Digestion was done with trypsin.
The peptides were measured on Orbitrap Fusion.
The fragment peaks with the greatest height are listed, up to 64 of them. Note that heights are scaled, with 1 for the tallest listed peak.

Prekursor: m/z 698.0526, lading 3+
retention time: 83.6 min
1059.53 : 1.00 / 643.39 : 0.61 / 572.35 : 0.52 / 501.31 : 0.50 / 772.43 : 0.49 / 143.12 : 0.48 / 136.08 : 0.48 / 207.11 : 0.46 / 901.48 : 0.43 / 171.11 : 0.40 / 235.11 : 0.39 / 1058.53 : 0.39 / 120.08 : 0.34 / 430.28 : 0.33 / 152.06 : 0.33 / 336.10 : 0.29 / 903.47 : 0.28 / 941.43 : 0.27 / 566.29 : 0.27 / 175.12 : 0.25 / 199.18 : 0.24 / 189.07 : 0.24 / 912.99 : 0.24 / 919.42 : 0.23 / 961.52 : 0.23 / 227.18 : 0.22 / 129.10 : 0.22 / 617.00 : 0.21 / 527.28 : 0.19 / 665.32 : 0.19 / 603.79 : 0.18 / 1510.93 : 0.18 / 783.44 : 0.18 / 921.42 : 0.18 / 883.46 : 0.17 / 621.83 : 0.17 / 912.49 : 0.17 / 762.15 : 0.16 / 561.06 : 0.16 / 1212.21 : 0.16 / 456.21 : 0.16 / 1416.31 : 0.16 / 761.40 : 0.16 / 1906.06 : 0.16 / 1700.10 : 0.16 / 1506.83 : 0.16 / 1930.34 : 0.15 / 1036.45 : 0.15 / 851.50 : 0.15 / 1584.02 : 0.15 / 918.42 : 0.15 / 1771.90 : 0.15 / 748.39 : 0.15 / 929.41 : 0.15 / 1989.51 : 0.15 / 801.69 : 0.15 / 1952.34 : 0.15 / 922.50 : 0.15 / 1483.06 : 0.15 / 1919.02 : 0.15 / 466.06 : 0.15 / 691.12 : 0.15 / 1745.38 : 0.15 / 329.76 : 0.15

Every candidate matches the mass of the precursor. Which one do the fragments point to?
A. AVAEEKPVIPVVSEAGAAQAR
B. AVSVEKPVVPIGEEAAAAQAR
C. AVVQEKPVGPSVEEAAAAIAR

Choice C (AVVQEKPVGPSVEEAAAAIAR). b and y ions with a match: 3 for A, 3 for B and 12 for C.

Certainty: near certain
Ion assignments: y1 (175.12), y4 (430.28), y5 (501.31), y6 (572.35), y7 (643.39), y8 (772.43), y9 (901.48), y16 2+ (783.44), y19 2+ (961.52), b2 (171.11), b5 (527.28), b8 (851.50), y9-H2O (883.46), y18-NH3 2+ (903.47), a2 (143.12)